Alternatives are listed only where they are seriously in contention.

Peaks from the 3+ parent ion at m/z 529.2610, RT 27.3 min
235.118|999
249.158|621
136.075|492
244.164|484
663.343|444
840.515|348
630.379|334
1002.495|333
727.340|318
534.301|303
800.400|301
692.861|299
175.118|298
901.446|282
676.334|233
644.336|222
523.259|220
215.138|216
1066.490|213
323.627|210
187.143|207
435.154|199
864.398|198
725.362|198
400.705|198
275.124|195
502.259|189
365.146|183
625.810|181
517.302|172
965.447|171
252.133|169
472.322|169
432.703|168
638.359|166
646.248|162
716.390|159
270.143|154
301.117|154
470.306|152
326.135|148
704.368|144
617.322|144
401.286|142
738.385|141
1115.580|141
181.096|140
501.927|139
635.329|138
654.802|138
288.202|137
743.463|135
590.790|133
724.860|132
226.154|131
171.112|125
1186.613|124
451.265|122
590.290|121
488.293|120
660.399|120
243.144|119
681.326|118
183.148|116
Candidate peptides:
- HPTALTTHEM[Oxidation]LYR - very high, 99%
Modifications: oxidation on M10
Chemical formula: C69H108N20O21S
Monoisotopic mass: 1584.7719 Da
Bonds covered: 10 of 12
Interpreted peaks: b2 = 235.118, imm(Y) = 136.075, y5-CH4SO = 663.343, y8-CH4SO = 1002.495, y5 = 727.340, y4-CH4SO = 534.301, y6-CH4SO = 800.400, y12-CH4SO++ = 692.861, y1 = 175.118, y7-CH4SO = 901.446, y11++ = 676.334, y11-CH4SO++ = 644.336, precursor-H2O+++ = 523.259, y8 = 1066.490, y6 = 864.398, y12++ isotope = 725.362, y6-CH4SO++ = 400.705, y10++ = 625.810, y7 = 965.447, internal PTA-H2O = 252.133, y6++ = 432.703, internal PTA = 270.143, b7-H2O = 704.368, y9-CH4SO = 1115.580, y9++ isotope = 590.790, y12++ = 724.860, y10-CH4SO = 1186.613, y3 = 451.265, y9++ = 590.290

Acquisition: Digestion: trypsin. The mass spectrometer used was Orbitrap Fusion Lumos, with HCD as the fragmentation method.